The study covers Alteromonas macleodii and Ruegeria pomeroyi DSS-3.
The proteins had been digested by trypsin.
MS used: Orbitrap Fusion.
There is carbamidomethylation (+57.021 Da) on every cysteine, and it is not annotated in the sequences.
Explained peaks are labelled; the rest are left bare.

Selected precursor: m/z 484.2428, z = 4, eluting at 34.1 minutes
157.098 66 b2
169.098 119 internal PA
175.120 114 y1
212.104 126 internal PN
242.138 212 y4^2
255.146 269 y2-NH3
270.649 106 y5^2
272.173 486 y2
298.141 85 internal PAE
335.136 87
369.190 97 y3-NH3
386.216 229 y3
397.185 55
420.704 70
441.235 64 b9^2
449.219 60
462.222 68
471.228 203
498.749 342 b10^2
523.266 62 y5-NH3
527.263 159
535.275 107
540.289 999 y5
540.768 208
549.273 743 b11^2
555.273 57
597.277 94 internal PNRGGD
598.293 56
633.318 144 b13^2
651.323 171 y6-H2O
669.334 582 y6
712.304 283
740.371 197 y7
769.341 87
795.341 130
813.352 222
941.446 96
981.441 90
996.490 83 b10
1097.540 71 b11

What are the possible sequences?
GVKPNRGGDDTPAEGPNPR
Conf.: 99%
Alternatives: none

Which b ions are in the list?
b2, b9, b10, b11 and b13.

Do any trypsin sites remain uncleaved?
It contains 1, located after R6.

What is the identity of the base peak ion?
m/z 540.289 = y5; the last 5 residues (GPNPR), charge 1+.